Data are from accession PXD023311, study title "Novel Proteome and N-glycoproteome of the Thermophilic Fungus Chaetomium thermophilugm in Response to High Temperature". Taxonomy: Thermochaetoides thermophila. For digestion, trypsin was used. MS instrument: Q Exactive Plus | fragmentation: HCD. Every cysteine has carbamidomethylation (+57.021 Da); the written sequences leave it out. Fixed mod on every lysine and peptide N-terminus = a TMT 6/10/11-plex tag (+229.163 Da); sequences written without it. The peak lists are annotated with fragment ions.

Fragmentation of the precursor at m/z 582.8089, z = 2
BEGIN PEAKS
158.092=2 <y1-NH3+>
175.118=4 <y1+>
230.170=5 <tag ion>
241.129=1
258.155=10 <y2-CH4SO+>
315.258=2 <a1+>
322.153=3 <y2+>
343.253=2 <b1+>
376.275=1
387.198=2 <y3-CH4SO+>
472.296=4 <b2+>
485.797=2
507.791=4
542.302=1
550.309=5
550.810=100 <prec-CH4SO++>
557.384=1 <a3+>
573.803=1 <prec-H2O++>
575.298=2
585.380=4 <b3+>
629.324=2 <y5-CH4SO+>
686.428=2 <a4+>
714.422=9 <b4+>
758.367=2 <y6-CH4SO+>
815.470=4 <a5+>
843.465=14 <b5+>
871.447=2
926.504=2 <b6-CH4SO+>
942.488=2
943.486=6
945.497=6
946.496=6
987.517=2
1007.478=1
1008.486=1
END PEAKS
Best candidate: LEIEEM[Oxidation]R - near certain
PTMs: oxidation on M6 | Calculated monoisotopic mass: 1163.6059 Da | From protein: Lactose permease-like protein (CTHT_0055680, G0SC27) | Protein positions: 283-289 | Taxon: Chaetomium thermophilum | Observed mass: 1163.603 Da | Order taken from the database: none